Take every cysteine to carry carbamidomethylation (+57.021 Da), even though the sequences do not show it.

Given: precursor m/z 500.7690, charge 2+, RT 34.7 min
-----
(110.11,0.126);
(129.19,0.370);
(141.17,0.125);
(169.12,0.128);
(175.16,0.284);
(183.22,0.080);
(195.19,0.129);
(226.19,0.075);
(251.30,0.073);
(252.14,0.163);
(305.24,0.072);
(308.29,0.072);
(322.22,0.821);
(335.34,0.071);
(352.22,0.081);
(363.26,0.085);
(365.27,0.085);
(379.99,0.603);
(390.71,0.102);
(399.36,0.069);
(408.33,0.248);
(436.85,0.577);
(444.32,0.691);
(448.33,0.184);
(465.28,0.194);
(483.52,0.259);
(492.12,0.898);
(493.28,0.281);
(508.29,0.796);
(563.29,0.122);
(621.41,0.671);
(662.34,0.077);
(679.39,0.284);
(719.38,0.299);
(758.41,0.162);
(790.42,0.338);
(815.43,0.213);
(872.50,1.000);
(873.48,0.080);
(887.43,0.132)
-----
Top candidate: KGGHLGEFR (confidence 99%)
Elemental formula: C44H69N15O12; Precursor error: -1.6 ppm; Cleavages seen: 7 of 8; Neutral mass: 999.523 Da; Order not fixed by the main ion series: G6-E7
Ions assigned:
-----
(110.11,0.126) imm(H);
(129.19,0.370) n/a;
(141.17,0.125) n/a;
(169.12,0.128) b2-NH3;
(175.16,0.284) y1;
(183.22,0.080) n/a;
(195.19,0.129) n/a;
(226.19,0.075) b3-NH3;
(251.30,0.073) n/a;
(252.14,0.163) n/a;
(305.24,0.072) y2-NH3;
(308.29,0.072) n/a;
(322.22,0.821) y2;
(335.34,0.071) n/a;
(352.22,0.081) a4;
(363.26,0.085) b4-NH3;
(365.27,0.085) n/a;
(379.99,0.603) y6^2;
(390.71,0.102) n/a;
(399.36,0.069) y7-H2O^2;
(408.33,0.248) y7^2;
(436.85,0.577) y8^2;
(444.32,0.691) n/a;
(448.33,0.184) n/a;
(465.28,0.194) a5;
(483.52,0.259) n/a;
(492.12,0.898) precursor-H2O^2;
(493.28,0.281) n/a;
(508.29,0.796) y4;
(563.29,0.122) n/a;
(621.41,0.671) y5;
(662.34,0.077) b7-NH3;
(679.39,0.284) b7;
(719.38,0.299) n/a;
(758.41,0.162) y6;
(790.42,0.338) n/a;
(815.43,0.213) y7;
(872.50,1.000) y8;
(873.48,0.080) y8+i;
(887.43,0.132) n/a
-----

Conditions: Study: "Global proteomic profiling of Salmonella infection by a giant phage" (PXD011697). The biological source of the sample is Salmonella phage SPN3US. Experimental condition: material: cells; medium: M9CA medium with glucose. The digesting enzyme was trypsin. The experiment used Orbitrap Fusion Lumos as its mass spectrometer. Fragments were measured at unit resolution, so match them within 0.5 m/z.